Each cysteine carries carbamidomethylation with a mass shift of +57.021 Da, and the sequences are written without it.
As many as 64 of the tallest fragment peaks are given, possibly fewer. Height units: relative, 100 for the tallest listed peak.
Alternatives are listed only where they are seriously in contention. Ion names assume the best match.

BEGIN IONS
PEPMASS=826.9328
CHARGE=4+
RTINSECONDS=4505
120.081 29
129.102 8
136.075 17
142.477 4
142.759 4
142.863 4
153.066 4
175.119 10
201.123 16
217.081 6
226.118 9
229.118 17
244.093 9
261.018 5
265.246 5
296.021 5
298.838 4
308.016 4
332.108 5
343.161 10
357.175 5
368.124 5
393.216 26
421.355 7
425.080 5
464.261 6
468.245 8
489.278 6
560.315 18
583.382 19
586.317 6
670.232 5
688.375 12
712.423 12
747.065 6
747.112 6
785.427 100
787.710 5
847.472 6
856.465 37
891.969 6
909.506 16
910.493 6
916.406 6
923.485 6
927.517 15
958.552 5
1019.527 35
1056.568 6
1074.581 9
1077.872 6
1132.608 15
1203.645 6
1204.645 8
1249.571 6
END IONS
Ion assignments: y1 +R at 175.119; y4 +TVN at 489.278; y5 +A at 560.315; y6 +Q at 688.375; y7 +P at 785.427; y7²⁺ at 393.216; y8 +A at 856.465; y9 +Y at 1019.527; y10 +L at 1132.608; y11 +A at 1203.645; b2 +DL at 229.118; b5 +IKI at 583.382; b6 +E at 712.423; b8 +NT at 927.517; b8²⁺ at 464.261; b9 +F at 1074.581; b8-H2O at 909.506; b8-NH3 at 910.493; b9-H2O at 1056.568; a2 at 201.123; int SE at 217.081; int PQ at 226.118; int EN at 244.093; int SED at 332.108; int DQV at 343.161; int IEN at 357.175; imm. F at 120.081; imm. Y at 136.075; y11 13C at 1204.645
Interpretation: DLIKIENTFLSEDQVDQLALYAPQATVNR - 99%
Elemental formula: C146H234N38O49 | Mass error: +1.0 ppm | Explained intensity: 78% | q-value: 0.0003 | Protein match: Aspartate carbamoyltransferase regulatory chain (pyrI, P0A7F5) | Residues: 57-85 | Organism: Escherichia coli | Residues the ladder does not order: D1-L2, I3-I5, N7-T8, L10-L18, T26-N28

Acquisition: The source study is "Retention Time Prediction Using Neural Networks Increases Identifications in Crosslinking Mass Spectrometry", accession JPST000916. This one is from Escherichia coli. Sample details: material: Fanconi anaemia monoubiquitin ligase complex; extract: SCX fractionation; fraction: SCX 25 to 28. For digestion, trypsin was used. These spectra were measured on Q Exactive.